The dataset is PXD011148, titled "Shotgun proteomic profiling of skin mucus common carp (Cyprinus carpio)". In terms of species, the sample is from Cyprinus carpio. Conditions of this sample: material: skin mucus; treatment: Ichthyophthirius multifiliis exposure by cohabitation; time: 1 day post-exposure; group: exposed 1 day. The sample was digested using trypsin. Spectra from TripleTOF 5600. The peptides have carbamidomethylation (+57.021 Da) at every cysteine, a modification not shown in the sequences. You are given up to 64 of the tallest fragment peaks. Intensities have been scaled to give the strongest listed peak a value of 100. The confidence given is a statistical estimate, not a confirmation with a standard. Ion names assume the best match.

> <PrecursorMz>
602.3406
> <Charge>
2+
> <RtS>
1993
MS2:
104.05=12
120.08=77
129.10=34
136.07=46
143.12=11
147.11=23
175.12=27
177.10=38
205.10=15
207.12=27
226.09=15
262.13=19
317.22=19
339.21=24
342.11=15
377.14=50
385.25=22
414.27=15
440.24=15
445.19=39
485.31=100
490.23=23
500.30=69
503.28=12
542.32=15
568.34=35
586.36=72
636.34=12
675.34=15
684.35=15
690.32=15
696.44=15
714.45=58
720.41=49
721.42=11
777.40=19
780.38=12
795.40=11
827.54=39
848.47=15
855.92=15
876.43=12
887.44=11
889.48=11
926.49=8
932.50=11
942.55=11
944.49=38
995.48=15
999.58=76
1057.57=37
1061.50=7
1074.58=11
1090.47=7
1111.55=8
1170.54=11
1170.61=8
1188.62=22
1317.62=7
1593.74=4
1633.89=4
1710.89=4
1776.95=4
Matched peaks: Imm-F 120.08; y1-H2O 129.10; y1 147.11; a2 177.10; b2 205.10; y3 317.22; int(PAGL) 339.21; b4 377.14; y8 2+ 414.27; y5 485.31; b5 490.23; y10 2+ 500.30; y6-H2O 568.34; y6 586.36; y7-H2O 696.44; y7 714.45; y8 827.54; y9 942.55; b10 944.49; y10 999.58; b11 1057.57
Leading candidate: GFGDLKTPAGLK (confidence 0.99)
Theoretical neutral mass: 1202.6659 Da; Precursor neutral mass: 1202.667 Da; Residues whose order the peaks leave open: G1-F2, P8-A9